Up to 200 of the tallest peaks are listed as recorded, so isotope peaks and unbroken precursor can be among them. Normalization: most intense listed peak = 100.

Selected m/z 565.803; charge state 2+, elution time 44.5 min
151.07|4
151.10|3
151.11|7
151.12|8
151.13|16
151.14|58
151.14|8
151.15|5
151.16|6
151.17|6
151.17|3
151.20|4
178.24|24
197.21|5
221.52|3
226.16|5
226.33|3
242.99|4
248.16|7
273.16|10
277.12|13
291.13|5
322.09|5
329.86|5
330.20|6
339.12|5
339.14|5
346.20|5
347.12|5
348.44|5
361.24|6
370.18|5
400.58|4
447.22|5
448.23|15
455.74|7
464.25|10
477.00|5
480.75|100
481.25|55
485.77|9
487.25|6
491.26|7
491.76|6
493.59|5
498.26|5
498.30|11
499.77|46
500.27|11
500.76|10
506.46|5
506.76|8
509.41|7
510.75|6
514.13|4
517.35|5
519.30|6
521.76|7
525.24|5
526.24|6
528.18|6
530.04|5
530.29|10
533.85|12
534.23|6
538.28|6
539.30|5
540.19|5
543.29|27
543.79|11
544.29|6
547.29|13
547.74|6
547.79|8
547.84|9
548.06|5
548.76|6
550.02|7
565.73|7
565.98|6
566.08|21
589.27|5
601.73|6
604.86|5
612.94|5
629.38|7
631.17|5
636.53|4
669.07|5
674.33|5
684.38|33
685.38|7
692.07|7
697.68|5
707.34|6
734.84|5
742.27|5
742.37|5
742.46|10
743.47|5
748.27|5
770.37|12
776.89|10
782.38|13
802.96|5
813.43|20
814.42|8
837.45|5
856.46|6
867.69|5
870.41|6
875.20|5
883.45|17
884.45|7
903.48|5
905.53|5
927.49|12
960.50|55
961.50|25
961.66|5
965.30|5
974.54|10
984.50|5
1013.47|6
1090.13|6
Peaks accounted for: 480.75 (y7++), 960.50 (y7), 481.25 (y7++ iso1), 684.38 (y5), 961.50 (y7 iso1), 813.43 (y6), 883.45 (b7), 770.37 (b6), 498.30 (y4), 530.29 (y8++), 685.38 (y5 iso1), 884.45 (b7 iso1), 248.16 (y2), 361.24 (y3), 447.22 (b4), 742.37 (a6), 984.50 (b8)
Proposed sequence: AVFEWHITK
Certainty: almost certain, 99%
Modifications: none
Molecular formula: C55H79N13O13
Share of listed intensity explained: 31%
Protein match: Peroxisomal multifunctional enzyme type 2 (HSD17B4, P51659)
Observed mass: 1129.591 Da
Residues whose order the peaks leave open: none

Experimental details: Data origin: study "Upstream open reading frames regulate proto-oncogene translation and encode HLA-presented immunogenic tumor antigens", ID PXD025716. Species: Homo sapiens. Sample details: material: CD34-enriched hematopoietic progenitor cells from mobilized blood; clinical group: benign (no hematological malignancy); extract: HLA class I peptides (W6/32 immunoaffinity); method: nano-LC-MS/MS, Orbitrap Fusion Lumos, CID, positive. Keep in mind that nobody digested this sample with a protease before measuring it. The technique used to fragment the peptides was CID.